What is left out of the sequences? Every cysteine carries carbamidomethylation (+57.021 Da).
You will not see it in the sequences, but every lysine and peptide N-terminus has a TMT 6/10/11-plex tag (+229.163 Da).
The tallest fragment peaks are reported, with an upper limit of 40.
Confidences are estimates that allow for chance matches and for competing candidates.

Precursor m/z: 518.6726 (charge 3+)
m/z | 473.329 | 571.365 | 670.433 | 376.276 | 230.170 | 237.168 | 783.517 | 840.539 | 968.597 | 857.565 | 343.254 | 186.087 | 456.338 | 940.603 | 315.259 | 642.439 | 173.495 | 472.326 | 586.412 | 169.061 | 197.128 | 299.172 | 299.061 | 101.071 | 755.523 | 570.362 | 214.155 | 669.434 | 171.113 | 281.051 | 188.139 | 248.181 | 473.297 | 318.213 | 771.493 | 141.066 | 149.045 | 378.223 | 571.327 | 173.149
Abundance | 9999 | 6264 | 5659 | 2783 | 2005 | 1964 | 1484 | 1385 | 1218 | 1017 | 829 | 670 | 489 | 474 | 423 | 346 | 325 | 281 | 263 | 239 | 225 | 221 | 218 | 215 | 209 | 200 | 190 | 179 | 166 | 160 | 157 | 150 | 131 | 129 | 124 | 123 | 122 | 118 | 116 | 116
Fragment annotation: [(376.276, "y1 +K"), (473.329, "y2 +P"), (237.168, "y2(2+)"), (586.412, "y3 +I"), (771.493, "y5 +GQ"), (343.254, "b1 +I"), (456.338, "b2 +L"), (571.365, "b3 +D"), (670.433, "b4 +V"), (783.517, "b5 +L"), (840.539, "b6 +G"), (968.597, "b7 +Q"), (315.259, "a1"), (642.439, "a4"), (755.523, "a5"), (940.603, "a7"), (171.113, "int. LG"), (186.087, "int. GQ"), (299.172, "int. LGQ"), (101.071, "imm. Q"), (230.170, "intact tag")]
Peptide call: ILDVLGQIPK (99%)
Molecular formula: C67[13C]8H130N14[15N]2O18
Mass error: +0.1 ppm
Share of listed intensity explained: 90%
Neutral mass: 1552.996 Da

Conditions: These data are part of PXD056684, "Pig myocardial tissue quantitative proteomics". The biological source of the sample is Sus scrofa domesticus. Sample details: strain: Large White; material: myocardial tissue. Proteins were cut into peptides with trypsin. Run on Orbitrap Fusion, fragmented with HCD.